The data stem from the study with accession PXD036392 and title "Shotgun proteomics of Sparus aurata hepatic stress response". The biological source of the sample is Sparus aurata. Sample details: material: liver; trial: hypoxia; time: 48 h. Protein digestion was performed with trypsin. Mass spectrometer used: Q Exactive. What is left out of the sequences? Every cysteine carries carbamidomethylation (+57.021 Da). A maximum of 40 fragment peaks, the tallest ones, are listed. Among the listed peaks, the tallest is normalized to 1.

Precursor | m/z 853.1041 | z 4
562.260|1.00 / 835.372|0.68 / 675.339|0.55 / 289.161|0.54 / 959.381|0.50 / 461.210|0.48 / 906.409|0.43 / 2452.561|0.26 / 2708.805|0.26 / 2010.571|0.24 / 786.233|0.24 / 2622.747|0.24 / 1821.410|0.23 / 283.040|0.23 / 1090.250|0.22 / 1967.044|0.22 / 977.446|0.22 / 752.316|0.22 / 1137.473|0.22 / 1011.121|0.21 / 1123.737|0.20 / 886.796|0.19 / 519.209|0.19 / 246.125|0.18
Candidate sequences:
1) AEDAHIDAHYYEQDEEPTGTCAACITGDNR (confidence 90%)
Mods: only the fixed ones | Chemical formula: C139H205N41O56S2 | Matched intensity: 55% | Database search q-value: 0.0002 | Protein: adenosine kinase (ADK, A0A671YU26) | Protein's organism: Sparus aurata | Residues whose order the peaks leave open: A1-D7, A8-T20, G27-D28, N29-R30
Fragment matches: 289.16: y2, 461.21: y4, 562.26: y5, 675.34: y6, 752.32: b7, 835.37: y7, 906.41: y8, 977.45: y9, 1137.47: y10